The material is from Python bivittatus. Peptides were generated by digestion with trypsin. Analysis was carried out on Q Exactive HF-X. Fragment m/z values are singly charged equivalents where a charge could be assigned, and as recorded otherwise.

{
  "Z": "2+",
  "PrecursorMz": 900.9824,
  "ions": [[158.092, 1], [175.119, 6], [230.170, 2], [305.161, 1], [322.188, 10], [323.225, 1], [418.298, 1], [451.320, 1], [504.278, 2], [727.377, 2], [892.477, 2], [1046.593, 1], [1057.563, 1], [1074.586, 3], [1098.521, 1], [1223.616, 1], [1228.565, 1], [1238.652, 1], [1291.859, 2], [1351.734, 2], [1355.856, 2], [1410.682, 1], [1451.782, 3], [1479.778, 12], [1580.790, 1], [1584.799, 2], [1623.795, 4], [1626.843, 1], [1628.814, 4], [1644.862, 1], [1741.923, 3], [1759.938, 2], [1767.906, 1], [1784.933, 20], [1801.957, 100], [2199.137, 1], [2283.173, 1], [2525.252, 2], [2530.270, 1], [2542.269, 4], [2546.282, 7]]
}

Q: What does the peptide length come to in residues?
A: Number of residues: 11.

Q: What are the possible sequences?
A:
#1 [TMTpro]-LRENQEYLEFR	99%

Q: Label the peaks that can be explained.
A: b9 at 1479.778, y2 at 322.188, y1 at 175.119, a9 at 1451.782, b6 at 1074.586, y5 at 727.377, b10 at 1626.843, a6 at 1046.593, y2-NH3 at 305.161, b1 at 418.298, y8 at 1098.521, b6-NH3 at 1057.563, y1-NH3 at 158.092